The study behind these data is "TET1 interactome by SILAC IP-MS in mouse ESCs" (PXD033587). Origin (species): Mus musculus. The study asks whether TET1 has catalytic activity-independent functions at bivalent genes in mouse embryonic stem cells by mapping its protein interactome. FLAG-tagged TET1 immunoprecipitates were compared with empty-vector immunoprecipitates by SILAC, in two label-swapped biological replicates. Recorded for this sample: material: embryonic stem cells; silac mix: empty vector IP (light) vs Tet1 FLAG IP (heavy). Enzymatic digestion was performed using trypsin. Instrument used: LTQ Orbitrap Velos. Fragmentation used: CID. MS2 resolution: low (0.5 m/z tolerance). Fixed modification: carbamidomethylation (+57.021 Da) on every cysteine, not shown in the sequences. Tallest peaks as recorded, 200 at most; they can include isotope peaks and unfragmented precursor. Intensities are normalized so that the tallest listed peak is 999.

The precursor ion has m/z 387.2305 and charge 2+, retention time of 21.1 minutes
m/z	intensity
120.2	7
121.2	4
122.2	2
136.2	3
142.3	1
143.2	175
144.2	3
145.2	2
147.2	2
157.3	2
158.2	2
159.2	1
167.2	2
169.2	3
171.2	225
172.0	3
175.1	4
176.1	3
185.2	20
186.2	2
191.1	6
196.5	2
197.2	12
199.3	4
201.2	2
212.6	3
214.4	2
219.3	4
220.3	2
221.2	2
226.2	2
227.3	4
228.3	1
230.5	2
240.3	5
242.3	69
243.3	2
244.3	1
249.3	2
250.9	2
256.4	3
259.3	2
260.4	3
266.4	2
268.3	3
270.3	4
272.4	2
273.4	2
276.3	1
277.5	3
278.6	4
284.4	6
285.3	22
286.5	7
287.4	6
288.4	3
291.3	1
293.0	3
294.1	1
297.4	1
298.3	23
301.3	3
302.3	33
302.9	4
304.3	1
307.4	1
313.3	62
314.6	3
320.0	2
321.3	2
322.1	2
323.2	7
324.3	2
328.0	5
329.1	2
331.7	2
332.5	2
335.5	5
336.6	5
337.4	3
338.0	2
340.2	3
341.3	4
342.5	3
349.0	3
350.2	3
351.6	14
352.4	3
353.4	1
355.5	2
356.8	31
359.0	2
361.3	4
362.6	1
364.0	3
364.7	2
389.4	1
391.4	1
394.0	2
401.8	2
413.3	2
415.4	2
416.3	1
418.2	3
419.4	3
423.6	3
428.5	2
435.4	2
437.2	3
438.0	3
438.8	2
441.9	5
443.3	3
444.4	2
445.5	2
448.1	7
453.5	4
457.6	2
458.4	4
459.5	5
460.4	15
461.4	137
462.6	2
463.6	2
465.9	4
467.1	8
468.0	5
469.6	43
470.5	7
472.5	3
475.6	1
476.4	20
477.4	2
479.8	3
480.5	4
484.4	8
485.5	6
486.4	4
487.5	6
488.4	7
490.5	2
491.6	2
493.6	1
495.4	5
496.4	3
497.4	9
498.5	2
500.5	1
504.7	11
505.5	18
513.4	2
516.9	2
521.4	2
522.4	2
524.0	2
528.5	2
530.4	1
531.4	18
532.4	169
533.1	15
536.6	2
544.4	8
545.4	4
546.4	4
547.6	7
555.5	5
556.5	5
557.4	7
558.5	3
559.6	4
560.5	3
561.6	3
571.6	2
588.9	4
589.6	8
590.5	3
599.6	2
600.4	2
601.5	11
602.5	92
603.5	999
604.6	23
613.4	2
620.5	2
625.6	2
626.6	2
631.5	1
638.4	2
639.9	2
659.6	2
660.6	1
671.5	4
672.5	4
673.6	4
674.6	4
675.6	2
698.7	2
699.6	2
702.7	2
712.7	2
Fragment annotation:
298.3,y_2 +LR[+10.0083]
461.4,y_3 +Y
532.4,y_4 +A
603.5,y_5 +A
302.3,y_5(2+)
171.2,b_2 +AV
242.3,b_3 +A
313.3,b_4 +A
476.4,b_5 +Y
143.2,a_2
285.3,a_4
477.4,b_5 13C
604.6,y_5 13C
Proposed peptide: AVAAYLR[+10.0083]
Match probability: 99%
Modifications: a heavy SILAC label on R7
Monoisotopic mass: 772.4471 Da
Error: -0.8 ppm
Bond coverage: 4 of 6
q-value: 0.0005
Source protein: UDP-N-acetylglucosamine--peptide N-acetylglucosaminyltransferase 110 kDa subunit (Ogt, Q8CGY8)
Taxon: Mus musculus
Order not shown by the fragments: A1-V2, L6-R7